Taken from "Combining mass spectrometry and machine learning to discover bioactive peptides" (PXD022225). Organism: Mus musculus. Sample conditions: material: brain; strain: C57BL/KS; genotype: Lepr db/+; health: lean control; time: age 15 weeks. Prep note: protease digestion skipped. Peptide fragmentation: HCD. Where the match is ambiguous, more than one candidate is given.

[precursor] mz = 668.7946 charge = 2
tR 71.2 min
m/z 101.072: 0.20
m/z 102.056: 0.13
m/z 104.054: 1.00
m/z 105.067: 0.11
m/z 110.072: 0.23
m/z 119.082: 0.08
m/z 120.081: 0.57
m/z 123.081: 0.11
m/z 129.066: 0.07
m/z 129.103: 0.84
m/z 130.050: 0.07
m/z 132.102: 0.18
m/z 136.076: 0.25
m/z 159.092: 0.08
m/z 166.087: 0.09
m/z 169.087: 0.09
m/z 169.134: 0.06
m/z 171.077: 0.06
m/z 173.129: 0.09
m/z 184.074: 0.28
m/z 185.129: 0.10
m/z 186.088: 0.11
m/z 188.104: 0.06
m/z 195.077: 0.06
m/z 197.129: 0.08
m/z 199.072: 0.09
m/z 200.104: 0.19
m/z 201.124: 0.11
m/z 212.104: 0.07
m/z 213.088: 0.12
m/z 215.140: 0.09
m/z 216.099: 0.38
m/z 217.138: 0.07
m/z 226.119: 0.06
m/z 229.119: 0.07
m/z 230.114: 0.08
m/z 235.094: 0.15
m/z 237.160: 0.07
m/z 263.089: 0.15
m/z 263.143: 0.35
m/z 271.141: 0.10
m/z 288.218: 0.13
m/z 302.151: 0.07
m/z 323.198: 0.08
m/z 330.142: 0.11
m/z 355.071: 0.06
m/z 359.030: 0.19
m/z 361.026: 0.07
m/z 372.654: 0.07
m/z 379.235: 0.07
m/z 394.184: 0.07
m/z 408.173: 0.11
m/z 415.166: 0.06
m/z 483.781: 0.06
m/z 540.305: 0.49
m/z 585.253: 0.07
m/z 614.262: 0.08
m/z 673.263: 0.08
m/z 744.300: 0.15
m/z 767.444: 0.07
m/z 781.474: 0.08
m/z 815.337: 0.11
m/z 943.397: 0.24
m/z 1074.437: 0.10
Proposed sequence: SQNPDMAAQMML, 99%
Modified residues: none
Elemental formula: C53H89N15O19S3
Theoretical neutral mass: 1335.5621 Da
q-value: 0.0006
Protein: Ubiquilin-2 (Ubqln2, Q9QZM0)
Residues: 414-425
Organism: Mus musculus
Neutral mass: 1335.575 Da
Peak labels: {"Imm-Q": 101.07, "Imm-M": 104.05, "y1": 132.10, "a2": 188.10, "b2-NH3": 199.07, "b2": 216.10, "y2": 263.14, "int(AAQ)": 271.14, "b3": 330.14, "y3": 394.18, "int(PDMA)": 415.17, "int(PDMAAQ)": 614.26, "b6": 673.26, "b7": 744.30, "b8": 815.34, "b9": 943.40, "b10": 1074.44}